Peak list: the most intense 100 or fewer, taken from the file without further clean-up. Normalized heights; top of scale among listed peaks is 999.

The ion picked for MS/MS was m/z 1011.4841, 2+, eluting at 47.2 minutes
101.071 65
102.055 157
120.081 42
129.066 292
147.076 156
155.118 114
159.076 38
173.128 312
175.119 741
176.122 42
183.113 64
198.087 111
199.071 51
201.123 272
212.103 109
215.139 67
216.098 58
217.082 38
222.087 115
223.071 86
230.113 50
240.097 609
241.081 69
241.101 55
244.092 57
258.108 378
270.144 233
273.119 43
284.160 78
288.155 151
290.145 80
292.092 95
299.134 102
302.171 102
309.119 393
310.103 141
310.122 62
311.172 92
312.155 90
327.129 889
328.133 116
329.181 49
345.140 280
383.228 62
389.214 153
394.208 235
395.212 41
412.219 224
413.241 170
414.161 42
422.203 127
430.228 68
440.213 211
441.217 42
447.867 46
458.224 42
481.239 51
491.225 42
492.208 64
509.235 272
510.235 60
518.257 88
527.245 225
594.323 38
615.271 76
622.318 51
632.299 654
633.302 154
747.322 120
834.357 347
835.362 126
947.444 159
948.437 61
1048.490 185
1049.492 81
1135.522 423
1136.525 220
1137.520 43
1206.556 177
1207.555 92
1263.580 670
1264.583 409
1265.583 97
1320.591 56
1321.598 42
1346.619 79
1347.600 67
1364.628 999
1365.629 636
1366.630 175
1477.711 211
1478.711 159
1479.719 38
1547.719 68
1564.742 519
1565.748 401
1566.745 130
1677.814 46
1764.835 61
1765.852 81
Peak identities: y(1) (175.12) | y(2) (290.15) | y(3) (389.21) | y(4) (518.26) | y(5) (632.30) | y(6) (747.32) | y(7) (834.36) | y(8) (947.44) | y(9) (1048.49) | y(10) (1135.52) | y(11) (1206.56) | y(12) (1263.58) | y(13) (1364.63) | y(14) (1477.71) | y(15) (1564.74) | y(16) (1677.81) | b(2) (258.11) | b(3) (345.14) | b(4) (458.22) | y(2)-NH3 (273.12) | y(5)-NH3 (615.27) | y(13)-H2O (1346.62) | y(13)-NH3 (1347.60) | y(15)-NH3 (1547.72) | b(2)-H2O (240.10) | b(2)-NH3 (241.08) | b(3)-H2O (327.13) | b(4)-H2O (440.21) | b(5)-H2O (527.25) | a(1) (102.06) | a(2) (230.11) | a(4) (430.23) | int. GA (129.07) | int. TG (159.08) | int. SI-CO (173.13) | int. SI-H2O (183.11) | int. QS-H2O (198.09) | int. SI (201.12) | int. IT (215.14) | int. QS (216.10) | int. NE (244.09) | int. SIS-H2O (270.14) | int. SIT-H2O (284.16) | int. SIS (288.16) | int. SIT (302.17) | int. QSI-H2O (311.17) | int. QSI (329.18) | immonium Q (101.07) | y(1) M+1 (176.12) | b(2)-H2O M+1 (241.10) | b(3)-H2O M+1 (328.13) | b(4)-H2O M+1 (441.22) | y(5) M+1 (633.30) | y(7) M+1 (835.36) | y(9) M+1 (1049.49) | y(10) M+1 (1136.53) | y(10) M+2 (1137.52) | y(11) M+1 (1207.56) | y(12) M+1 (1264.58) | y(12) M+2 (1265.58) | y(13) M+1 (1365.63) | y(13) M+2 (1366.63) | y(14) M+1 (1478.71) | y(14) M+2 (1479.72) | y(15) M+1 (1565.75) | y(15) M+2 (1566.75)
Best match: EQSISITGASTLSDNEVDR
Match probability: 99%
PTMs: none
Chemical formula: C81H136N24O36
Precursor mass error: -0.6 ppm
Bonds covered: 17 of 18
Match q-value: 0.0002
Order taken from the database: E1-Q2

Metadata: Sample: Synechococcus elongatus PCC 7942 = FACHB-805. Protease used: trypsin. The data come from Q Exactive.